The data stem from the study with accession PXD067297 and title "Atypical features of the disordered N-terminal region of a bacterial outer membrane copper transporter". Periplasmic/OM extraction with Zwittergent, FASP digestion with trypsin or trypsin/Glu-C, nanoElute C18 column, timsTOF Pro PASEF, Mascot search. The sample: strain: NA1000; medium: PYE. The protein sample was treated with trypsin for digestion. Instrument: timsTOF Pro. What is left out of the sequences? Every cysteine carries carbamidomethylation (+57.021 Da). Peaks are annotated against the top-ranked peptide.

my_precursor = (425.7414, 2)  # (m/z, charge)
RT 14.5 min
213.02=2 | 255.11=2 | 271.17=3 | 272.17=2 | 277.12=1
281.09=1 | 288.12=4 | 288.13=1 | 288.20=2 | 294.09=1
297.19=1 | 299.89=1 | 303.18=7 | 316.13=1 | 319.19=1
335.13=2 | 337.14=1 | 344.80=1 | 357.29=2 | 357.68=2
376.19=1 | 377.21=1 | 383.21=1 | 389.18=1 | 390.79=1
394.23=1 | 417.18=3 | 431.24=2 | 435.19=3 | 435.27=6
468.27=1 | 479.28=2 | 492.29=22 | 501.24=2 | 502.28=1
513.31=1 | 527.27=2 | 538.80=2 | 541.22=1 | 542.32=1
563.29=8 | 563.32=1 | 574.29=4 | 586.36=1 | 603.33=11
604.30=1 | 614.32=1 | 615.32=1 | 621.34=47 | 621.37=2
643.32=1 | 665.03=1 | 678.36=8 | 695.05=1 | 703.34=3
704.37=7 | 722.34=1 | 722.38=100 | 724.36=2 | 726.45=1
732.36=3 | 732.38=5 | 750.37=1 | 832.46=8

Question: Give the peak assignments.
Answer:
- y2 +IR, 288.20
- y3 +F, 435.27
- y4 +G, 492.29
- y5 +E, 621.34
- y6 +T, 722.38
- y2-NH3, 271.17
- y5-H2O, 603.33
- y6-H2O, 704.37
- TEG internal, 288.12

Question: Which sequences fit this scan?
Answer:
- KTEGFIR, very strong